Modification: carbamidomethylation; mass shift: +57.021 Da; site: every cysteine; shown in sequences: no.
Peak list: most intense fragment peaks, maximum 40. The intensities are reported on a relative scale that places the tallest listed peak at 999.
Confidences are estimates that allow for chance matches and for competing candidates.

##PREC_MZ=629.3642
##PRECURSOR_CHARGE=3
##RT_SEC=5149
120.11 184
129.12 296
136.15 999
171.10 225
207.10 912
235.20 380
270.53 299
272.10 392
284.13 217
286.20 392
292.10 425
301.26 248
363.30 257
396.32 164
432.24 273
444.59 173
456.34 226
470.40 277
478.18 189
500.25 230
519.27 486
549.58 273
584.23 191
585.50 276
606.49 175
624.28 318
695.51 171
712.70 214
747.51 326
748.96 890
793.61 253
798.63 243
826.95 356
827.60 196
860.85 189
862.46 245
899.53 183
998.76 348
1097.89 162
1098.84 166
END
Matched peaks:
y2 +PR: 272.10
y4 +AI: 456.34
y5 +E: 585.50
y8 +SVK: 899.53
y9 +V: 998.76
y9²⁺: 500.25
y10 +V: 1097.89
y10²⁺: 549.58
y16²⁺: 826.95
y17²⁺ +A: 862.46
b2 +YA: 235.20
b3 +G: 292.10
y6-H2O: 695.51
a2: 207.10
a4: 363.30
Imm-Y: 136.15
Best candidate: YAGVGDIIVVSVKEAIPR
Probability: 99%
PTMs: none; Mass error: +1.8 ppm; Share of listed intensity explained: 47%; Backbone bonds with an ion: 9 of 17; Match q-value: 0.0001; Protein's organism: Methylorubrum extorquens; Measured neutral mass: 1885.071 Da; Residues the ladder does not order: V4-I8, S11-K13, A15-I16, P17-R18

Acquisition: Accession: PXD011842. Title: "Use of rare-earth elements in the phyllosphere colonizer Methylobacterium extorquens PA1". The sample was taken from Methylorubrum extorquens PA1. The sample: strain: PA1; material: bacterial cells. Cleavage enzyme: trypsin. Precursors were fragmented using HCD; instrument: Orbitrap Fusion. MS2 resolution: low (0.5 m/z tolerance).